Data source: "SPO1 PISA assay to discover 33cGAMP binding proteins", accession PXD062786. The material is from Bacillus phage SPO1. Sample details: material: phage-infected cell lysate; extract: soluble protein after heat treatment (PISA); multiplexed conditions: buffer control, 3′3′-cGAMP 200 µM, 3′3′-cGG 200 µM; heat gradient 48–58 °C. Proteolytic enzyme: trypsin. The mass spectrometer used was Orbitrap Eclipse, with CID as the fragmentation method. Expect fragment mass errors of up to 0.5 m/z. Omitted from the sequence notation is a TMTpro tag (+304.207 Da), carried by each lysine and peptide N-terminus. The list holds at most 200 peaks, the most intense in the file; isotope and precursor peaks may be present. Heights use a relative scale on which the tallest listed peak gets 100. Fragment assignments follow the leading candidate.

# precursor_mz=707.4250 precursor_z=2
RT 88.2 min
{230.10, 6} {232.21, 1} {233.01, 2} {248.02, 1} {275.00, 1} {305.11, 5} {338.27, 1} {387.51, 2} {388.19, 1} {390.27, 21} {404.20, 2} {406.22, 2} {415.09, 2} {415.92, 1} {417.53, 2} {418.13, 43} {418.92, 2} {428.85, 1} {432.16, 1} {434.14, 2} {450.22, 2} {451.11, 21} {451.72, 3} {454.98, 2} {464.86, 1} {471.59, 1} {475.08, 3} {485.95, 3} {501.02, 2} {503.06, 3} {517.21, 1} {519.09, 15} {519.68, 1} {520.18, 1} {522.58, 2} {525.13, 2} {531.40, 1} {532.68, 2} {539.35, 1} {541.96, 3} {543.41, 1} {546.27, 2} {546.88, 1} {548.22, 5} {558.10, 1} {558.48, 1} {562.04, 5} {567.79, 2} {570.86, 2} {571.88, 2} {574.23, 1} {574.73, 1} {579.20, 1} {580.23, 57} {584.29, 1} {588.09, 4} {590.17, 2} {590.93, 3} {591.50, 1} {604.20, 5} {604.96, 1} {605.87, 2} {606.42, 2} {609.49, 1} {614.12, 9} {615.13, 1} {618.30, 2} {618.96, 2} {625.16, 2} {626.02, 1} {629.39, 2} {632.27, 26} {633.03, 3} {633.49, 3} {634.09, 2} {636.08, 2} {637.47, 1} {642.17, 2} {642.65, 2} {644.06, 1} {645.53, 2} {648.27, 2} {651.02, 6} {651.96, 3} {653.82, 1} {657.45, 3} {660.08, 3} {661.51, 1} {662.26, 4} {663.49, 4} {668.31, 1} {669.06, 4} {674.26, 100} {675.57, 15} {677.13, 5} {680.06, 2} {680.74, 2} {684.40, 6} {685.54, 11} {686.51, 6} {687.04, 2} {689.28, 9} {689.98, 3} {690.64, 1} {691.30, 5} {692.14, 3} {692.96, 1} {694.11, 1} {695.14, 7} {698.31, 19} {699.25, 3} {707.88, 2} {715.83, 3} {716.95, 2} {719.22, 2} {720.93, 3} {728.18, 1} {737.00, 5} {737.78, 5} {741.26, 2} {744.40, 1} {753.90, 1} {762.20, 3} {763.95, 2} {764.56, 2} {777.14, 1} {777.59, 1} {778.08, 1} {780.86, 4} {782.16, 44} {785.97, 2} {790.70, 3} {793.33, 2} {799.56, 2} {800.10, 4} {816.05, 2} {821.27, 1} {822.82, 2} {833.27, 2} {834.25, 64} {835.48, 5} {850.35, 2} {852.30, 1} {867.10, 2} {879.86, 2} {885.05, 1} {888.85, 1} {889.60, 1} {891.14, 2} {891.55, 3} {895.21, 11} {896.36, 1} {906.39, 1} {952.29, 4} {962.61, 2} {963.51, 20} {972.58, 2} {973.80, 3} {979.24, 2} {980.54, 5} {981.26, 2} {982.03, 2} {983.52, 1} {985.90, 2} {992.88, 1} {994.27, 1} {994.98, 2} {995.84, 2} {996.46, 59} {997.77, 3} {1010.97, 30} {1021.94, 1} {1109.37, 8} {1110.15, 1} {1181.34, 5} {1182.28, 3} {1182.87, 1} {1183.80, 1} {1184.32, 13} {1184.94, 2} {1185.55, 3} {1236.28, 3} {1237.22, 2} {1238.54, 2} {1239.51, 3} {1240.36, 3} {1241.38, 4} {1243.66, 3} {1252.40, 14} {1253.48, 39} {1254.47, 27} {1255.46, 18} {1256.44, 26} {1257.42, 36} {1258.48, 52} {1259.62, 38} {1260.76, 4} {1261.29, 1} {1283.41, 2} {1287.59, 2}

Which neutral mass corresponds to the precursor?
1412.835 Da, the result of (m/z minus 1.00728) times 2.

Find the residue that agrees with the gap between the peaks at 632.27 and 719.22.
Difference 86.95, in line with serine (S) (residue mass 87.03).

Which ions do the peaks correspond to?
451.11 -> y1, 580.23 -> y2, 695.14 -> y3, 782.16 -> y4, 895.21 -> y5, 996.46 -> y6, 418.13 -> b1, 519.09 -> b2, 632.27 -> b3, 719.22 -> b4, 834.25 -> b5, 963.51 -> b6, 434.14 -> y1-NH3, 614.12 -> b3-H2O, 390.27 -> a1, 604.20 -> a3, 698.31 -> parent-H2O 2+, 615.13 -> b3-H2O isotope, 896.36 -> y5 isotope

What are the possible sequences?
ITISDEK (confidence 99%)

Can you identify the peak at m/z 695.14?
m/z 695.14 is y3: the last 3 residues (DEK), charge 1+.

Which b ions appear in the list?
b1, b2, b3, b4, b5 and b6.

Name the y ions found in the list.
y1, y2, y3, y4, y5 and y6.

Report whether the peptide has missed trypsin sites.
The peptide contains none.